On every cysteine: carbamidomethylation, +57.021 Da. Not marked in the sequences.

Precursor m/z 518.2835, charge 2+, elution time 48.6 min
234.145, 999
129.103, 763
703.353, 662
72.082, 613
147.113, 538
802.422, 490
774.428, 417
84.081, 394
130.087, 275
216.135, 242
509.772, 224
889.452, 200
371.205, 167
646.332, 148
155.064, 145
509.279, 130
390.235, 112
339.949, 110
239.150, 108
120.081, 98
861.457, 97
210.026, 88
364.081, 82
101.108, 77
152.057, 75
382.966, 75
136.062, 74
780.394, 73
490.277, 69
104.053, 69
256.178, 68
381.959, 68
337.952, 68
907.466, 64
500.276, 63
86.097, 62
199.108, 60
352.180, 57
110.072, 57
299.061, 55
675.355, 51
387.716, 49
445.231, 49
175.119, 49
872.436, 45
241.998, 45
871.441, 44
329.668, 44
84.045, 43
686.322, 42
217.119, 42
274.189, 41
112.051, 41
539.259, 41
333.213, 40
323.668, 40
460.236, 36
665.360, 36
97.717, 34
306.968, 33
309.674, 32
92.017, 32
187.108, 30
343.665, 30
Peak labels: Imm-V = 72.082, Imm-Q-NH3 = 84.045, Imm-K-NH3 = 84.081, Imm-K = 101.108, Imm-F = 120.081, y1-H2O+ = 129.103, y1-NH3+ = 130.087, y1+ = 147.113, y4-NH3++ = 187.108, y2-H2O+ = 216.135, y2-NH3+ = 217.119, y2+ = 234.145, b2-NH3+ = 239.150, b2+ = 256.178, b5++ = 323.668, y3+ = 333.213, b6-NH3++ = 343.665, b6++ = 352.180, b3+ = 371.205, y4+ = 390.235, b8++ = 445.231, y8-NH3++ = 460.236, precursor-H2O++ = 509.279, precursor-NH3++ = 509.772, b5+ = 646.332, y6+ = 665.360, a6+ = 675.355, b6-NH3+ = 686.322, b6+ = 703.353, a7+ = 774.428, y7+ = 780.394, b7+ = 802.422, a8+ = 861.457, b8-H2O+ = 871.441, b8+ = 889.452
Proposed sequence: VRDFQGVSK (very high, 99%)
PTMs: none
Matched intensity: 81%
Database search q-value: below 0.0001
Source protein: Large ribosomal subunit protein uL5 (rplE, Q99S33)
Protein positions: 111-119
Organism: Staphylococcus aureus
Residues whose order the peaks leave open: V1-R2, F4-Q5

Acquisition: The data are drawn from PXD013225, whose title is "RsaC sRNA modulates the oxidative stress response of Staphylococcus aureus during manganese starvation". Species: Staphylococcus aureus. The sample: material: cytoplasmic proteins; method: label-free nanoLC-MS/MS. Digestion of the proteins employed trypsin.